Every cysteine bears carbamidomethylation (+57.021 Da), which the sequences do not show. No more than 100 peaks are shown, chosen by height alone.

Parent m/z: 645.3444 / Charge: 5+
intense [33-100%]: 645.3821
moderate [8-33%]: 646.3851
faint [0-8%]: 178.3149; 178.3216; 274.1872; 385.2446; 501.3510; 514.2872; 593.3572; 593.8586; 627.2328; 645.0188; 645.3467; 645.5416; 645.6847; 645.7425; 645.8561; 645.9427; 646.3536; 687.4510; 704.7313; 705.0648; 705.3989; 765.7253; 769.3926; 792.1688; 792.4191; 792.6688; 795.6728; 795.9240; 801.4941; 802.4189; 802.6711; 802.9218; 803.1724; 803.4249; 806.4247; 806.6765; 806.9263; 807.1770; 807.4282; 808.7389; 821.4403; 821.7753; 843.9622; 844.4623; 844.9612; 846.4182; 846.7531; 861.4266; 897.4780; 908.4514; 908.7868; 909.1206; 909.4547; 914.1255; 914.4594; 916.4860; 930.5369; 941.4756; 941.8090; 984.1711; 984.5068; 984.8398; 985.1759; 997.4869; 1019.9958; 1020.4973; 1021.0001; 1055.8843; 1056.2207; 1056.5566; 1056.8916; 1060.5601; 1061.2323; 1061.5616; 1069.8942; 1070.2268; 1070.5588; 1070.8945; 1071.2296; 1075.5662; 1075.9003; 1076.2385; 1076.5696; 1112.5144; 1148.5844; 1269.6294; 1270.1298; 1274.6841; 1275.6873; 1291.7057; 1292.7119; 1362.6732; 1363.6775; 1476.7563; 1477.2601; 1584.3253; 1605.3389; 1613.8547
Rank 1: KQKVSVNERVMPICLPSKDYAEVGRVGY
Est. probability: 0.99
Modified residues: only the fixed ones
Calculated mass: 3221.6689 Da
Mass error: +5.2 ppm
Matched intensity: 9%
Backbone bonds with an ion: 9 of 27
Source protein: Haptoglobin (HP, P00738)
Location: 253-280
Assignments: z9 (997.4869), z10 +D (1112.5144), z14++ (769.3926), z18++ (1019.9958), z22+++ (846.4182), z24+++ +SV (908.4514), z25+++ +V (941.4756), z26+++ +K (984.1711), c2 +KQ (274.1872), c4 +KV (501.3510), c6 +SV (687.4510), c8 +NE (930.5369), c10++ +RV (593.3572), c14++ (843.9622), c18+++ (704.7313), prec++++ (806.4247), c10++ M+1 (593.8586), c18+++ M+1 (705.0648), c18+++ M+2 (705.3989), prec++++ M+1 (806.6765), prec++++ M+2 (806.9263), prec++++ M+3 (807.1770), c14++ M+1 (844.4623), c14++ M+2 (844.9612), z22+++ M+1 (846.7531), z24+++ M+1 (908.7868), z24+++ M+2 (909.1206), z24+++ M+3 (909.4547), z25+++ M+1 (941.8090), z26+++ M+1 (984.5068), z26+++ M+2 (984.8398), z26+++ M+3 (985.1759), z18++ M+1 (1020.4973), z18++ M+2 (1021.0001)

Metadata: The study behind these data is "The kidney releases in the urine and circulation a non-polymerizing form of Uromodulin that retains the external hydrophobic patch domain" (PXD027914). The sample was obtained from Homo sapiens. Conditions of this sample: method: Orbitrap Fusion Lumos, chymotrypsin digest, EThcD. Digestion enzyme: chymotrypsin. How were the ions fragmented? By EThcD.